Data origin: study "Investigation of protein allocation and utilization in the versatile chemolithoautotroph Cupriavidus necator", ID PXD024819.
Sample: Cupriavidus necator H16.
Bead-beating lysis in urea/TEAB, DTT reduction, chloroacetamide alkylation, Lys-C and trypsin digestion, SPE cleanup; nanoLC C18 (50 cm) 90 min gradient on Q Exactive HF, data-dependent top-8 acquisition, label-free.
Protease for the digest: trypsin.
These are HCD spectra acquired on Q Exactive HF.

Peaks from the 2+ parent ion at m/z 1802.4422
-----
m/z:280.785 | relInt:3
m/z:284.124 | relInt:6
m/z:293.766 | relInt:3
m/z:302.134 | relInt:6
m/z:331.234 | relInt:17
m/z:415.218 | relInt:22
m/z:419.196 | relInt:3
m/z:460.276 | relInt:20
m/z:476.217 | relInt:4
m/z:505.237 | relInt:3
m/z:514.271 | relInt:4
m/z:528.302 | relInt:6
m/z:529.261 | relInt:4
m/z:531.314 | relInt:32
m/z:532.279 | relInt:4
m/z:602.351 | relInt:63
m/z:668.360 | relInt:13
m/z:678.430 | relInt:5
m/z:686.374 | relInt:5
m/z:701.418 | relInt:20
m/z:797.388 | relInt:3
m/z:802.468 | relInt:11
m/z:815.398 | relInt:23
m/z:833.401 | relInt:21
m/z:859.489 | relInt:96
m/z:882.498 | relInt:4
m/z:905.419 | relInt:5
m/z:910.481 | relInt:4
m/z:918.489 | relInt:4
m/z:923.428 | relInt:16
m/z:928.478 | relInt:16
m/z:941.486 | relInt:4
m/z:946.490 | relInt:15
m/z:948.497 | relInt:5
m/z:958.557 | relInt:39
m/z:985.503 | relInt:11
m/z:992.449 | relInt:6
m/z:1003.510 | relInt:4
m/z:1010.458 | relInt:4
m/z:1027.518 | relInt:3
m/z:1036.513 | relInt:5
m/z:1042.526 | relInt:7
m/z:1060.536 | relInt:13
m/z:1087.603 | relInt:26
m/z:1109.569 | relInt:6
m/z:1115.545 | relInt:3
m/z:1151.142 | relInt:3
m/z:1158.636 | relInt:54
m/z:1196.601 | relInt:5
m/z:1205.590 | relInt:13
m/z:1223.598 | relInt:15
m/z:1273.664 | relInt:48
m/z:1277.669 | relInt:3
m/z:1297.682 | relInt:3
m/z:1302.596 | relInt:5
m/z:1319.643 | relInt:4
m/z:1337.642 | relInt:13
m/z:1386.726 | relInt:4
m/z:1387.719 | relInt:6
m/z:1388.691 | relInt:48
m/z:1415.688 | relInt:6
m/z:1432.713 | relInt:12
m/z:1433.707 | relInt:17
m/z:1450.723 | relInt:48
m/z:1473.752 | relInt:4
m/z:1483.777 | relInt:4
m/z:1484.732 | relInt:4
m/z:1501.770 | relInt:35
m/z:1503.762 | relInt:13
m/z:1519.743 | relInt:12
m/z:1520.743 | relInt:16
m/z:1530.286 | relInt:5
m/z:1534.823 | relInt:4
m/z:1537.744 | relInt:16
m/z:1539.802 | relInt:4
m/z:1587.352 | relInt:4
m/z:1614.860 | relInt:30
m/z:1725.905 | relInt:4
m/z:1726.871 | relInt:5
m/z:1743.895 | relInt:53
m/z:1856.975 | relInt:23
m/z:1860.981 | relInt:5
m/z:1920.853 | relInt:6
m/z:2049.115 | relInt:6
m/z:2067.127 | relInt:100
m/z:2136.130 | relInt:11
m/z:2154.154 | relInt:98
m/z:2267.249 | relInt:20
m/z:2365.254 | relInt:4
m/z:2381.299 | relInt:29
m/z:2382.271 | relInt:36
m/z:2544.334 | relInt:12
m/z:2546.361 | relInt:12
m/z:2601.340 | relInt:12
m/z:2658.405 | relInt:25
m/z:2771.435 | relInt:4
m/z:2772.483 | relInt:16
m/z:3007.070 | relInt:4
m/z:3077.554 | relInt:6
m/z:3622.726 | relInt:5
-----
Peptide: ATELLGTM[+15.9949]LGGYNISPLIELLDDAEVGTVAAEALK
Estimated probability: 99%
Modifications: oxidation on M8
Explained intensity: 83%
Bond coverage: 28 of 34
Organism: Cupriavidus necator
Order taken from the database: A1-E3, G6-T7, P16-L17, A33-K35
Fragment ions: 331.234: y3; 460.276: y4; 531.314: y5; 602.351: y6; 701.418: y7; 802.468: y8; 859.489: y9; 958.557: y10; 1087.603: y11; 1158.636: y12; 1273.664: y13; 1388.691: y14; 1501.770: y15; 1614.860: y16; 1743.895: y17; 1856.975: y18; 2067.127: y20; 2154.154: y21; 2267.249: y22; 2381.299: y23; 2544.334: y24; 2658.405: y26; 302.134: b3; 415.218: b4; 528.302: b5; 686.374: b7; 833.401: b8; 946.490: b9; 1003.510: b10; 1060.536: b11; 1223.598: b12; 1337.642: b13; 1450.723: b14; 1537.744: b15; 1860.981: b18; 1483.777: y15-H2O; 1725.905: y17-H2O; 1726.871: y17-NH3; 2049.115: y20-H2O; 2136.130: y21-H2O; 1530.286: y30-NH3++; 284.124: b3-H2O; 668.360: b7-H2O; 815.398: b8-H2O; 882.498: b9-CH4SO; 928.478: b9-H2O; 985.503: b10-H2O; 1042.526: b11-H2O; 1205.590: b12-H2O; 1319.643: b13-H2O; 1386.726: b14-CH4SO; 1432.713: b14-H2O; 1433.707: b14-NH3; 1473.752: b15-CH4SO; 1519.743: b15-H2O; 1520.743: b15-NH3; 419.196: int(LGTM[+15.9949]); 1387.719: b14-CH4SO isotope